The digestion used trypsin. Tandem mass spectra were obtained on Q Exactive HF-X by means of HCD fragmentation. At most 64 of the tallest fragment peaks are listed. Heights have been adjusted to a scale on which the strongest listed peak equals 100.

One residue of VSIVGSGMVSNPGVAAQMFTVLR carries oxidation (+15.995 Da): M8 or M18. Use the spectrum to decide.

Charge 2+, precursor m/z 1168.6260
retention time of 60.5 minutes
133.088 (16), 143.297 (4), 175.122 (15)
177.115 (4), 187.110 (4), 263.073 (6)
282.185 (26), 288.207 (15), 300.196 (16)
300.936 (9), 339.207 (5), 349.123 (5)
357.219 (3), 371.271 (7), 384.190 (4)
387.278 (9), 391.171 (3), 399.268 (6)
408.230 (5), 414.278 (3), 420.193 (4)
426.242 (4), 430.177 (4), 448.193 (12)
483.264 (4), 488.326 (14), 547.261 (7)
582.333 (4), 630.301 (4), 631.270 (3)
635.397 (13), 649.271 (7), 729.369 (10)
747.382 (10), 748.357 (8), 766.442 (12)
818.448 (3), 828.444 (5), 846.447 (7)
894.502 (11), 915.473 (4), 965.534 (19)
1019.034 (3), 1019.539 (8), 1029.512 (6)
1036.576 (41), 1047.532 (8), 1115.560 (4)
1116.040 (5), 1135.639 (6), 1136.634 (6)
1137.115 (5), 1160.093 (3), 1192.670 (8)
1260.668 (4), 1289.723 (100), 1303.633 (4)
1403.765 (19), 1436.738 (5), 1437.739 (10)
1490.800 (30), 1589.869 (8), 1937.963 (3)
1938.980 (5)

M8 accounts for y9 at 1036.576, y12 at 1289.723 and y14 at 1490.800, which M18 cannot do. It is on M8, making the peptide VSIVGSGM[Oxidation]VSNPGVAAQMFTVLR.

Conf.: secure, 99%
Explained peaks:
* 175.122 = y1
* 187.110 = b2
* 282.185 = b3-H2O
* 288.207 = y2
* 300.196 = b3
* 349.123 = int GSGM[Oxidation]
* 357.219 = int SIVG
* 371.271 = a4
* 387.278 = y3
* 391.171 = int SGM[Oxidation]V
* 399.268 = b4
* 448.193 = int M[Oxidation]VSN
* 488.326 = y4
* 582.333 = b7-H2O
* 635.397 = y5
* 729.369 = b8-H2O
* 747.382 = b8
* 766.442 = y6
* 828.444 = b9-H2O
* 846.447 = b9
* 894.502 = y7
* 915.473 = b10-H2O
* 965.534 = y8
* 1019.034 = y20²⁺
* 1019.539 = a11
* 1029.512 = b11-H2O
* 1036.576 = y9
* 1047.532 = b11
* 1135.639 = y10
* 1136.634 = y10 iso1
* 1192.670 = y11
* 1289.723 = y12
* 1403.765 = y13
* 1490.800 = y14
* 1589.869 = y15